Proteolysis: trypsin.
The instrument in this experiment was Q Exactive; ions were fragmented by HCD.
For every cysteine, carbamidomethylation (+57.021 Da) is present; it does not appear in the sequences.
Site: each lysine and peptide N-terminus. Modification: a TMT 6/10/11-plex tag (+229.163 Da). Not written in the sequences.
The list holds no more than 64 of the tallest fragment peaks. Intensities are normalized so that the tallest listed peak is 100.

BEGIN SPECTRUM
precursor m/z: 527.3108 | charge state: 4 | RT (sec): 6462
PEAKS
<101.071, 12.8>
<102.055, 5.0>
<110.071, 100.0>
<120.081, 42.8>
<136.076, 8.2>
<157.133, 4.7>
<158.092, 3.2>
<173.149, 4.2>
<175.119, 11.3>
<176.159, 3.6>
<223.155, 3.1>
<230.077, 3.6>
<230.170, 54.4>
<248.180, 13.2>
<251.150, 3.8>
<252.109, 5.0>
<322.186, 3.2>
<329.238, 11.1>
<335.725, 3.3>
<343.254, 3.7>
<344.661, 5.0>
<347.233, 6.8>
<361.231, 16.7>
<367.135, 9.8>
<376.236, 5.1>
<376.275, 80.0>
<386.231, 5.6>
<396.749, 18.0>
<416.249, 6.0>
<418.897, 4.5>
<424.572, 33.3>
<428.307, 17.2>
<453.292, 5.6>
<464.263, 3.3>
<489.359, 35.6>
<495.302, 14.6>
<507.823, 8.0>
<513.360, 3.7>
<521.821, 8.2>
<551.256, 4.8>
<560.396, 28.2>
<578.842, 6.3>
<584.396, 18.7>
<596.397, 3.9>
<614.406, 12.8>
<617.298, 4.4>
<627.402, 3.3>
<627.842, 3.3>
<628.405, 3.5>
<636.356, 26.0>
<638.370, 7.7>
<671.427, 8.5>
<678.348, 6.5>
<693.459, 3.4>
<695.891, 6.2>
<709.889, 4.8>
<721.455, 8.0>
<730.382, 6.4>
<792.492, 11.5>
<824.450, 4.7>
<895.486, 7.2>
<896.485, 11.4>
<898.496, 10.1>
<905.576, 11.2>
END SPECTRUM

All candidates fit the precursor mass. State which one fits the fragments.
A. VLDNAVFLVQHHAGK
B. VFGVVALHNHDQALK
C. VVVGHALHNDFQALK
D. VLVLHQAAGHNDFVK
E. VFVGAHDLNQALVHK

The answer is C.

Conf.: confident
Explained peaks:
- 110.07: immonium H
- 376.28: y1
- 230.17: cleaved tag
- 120.08: immonium F
- 489.36: y2
- 424.57: b10³⁺
- 560.40: y3
- 636.36: b10²⁺
- 584.40: b4
- 396.75: b6²⁺
- 428.31: b2
- 361.23: b5²⁺
- 101.07: immonium Q
- 792.49: b6
- 905.58: b7
- 329.24: b1
- 367.14: internal-HND
- 671.43: y4-NH3
- 521.82: b8²⁺
- 721.46: b5
- 578.84: b9²⁺
- 453.29: b7²⁺
- 386.23: b9³⁺
- 252.11: internal-HN
- 709.89: b11²⁺
- 251.15: internal-LH
- 230.08: internal-ND
- 693.46: a5
- 627.84: b10-NH3²⁺
- 322.19: internal-HAL
- 223.16: internal-LH-CO